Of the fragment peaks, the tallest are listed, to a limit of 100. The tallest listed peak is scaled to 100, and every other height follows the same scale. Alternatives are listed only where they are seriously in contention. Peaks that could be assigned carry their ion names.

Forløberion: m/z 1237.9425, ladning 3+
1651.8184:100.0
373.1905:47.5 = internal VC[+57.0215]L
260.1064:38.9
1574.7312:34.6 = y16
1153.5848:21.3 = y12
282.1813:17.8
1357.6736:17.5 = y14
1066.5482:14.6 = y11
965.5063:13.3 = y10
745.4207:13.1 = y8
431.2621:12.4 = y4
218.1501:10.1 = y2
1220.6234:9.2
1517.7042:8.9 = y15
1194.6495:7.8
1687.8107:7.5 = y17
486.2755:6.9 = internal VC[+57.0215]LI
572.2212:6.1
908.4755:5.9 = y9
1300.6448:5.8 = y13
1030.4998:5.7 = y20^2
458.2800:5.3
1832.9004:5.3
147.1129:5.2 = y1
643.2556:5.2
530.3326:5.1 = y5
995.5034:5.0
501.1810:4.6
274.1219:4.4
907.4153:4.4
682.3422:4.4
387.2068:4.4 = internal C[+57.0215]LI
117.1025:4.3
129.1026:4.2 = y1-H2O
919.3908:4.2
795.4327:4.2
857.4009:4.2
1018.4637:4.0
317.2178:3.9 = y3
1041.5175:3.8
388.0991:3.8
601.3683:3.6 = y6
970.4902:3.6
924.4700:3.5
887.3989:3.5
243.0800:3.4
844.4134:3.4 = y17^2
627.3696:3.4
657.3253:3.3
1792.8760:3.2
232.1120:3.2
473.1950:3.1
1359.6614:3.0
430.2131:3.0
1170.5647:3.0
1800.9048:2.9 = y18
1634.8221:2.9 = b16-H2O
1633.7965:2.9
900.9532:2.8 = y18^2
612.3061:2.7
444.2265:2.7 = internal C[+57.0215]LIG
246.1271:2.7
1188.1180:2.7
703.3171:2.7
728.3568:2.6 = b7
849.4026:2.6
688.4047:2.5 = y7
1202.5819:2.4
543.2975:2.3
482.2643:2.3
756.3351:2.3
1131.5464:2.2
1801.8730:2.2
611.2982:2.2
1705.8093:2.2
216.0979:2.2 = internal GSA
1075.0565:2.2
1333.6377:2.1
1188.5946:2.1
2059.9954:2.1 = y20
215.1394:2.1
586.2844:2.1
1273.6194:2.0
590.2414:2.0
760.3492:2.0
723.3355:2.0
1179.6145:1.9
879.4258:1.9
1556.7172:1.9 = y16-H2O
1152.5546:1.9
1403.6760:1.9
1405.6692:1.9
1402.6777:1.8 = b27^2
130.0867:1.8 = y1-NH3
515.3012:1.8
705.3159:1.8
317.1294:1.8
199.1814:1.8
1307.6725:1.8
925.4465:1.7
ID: DENAVAKIDAASPLEKVC[+57.0215]LIGC[+57.0215]GFSTGYGSAVNVAK - high
Mods: carbamidomethylation on C18 and carbamidomethylation on C22
Explained intensity: 44%
Measured neutral mass: 3710.806 Da
Residues whose order the peaks leave open: D1-K7, I8-K16, V17-C18

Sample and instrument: The sample was prepared from Homo sapiens. Recorded for this sample: material: liver tissue; method: LC-MS/MS, Q Exactive HF. The spectra were recorded with HCD fragmentation.